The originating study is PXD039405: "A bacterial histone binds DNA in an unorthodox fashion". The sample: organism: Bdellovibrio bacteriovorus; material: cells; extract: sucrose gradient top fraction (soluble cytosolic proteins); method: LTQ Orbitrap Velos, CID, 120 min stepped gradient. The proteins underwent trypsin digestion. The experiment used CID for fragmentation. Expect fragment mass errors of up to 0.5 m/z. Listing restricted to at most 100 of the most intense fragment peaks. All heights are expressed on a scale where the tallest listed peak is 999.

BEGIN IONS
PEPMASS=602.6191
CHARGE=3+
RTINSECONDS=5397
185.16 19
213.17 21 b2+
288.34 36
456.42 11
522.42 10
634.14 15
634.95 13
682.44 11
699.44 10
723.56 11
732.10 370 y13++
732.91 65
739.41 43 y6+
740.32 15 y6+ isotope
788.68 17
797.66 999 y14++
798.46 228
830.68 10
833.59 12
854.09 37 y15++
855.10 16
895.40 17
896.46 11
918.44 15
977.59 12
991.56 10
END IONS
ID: VIMPVHYAGVGC[Carbamidomethyl]EMDK
Probability correct: 99%
PTMs: carbamidomethylation on C12 | Calculated monoisotopic mass: 1804.8310 Da | Cleavages seen: 4 of 15 | Protein match: dTDP-4-amino-4,6-dideoxygalactose transaminase (B9G79_09730, A0A1Z3N8N5) | Location: 123-138 | Protein's organism: Bdellovibrio bacteriovorus | Neutral mass: 1804.835 Da | Order not shown by the fragments: P4-V10, G11-K16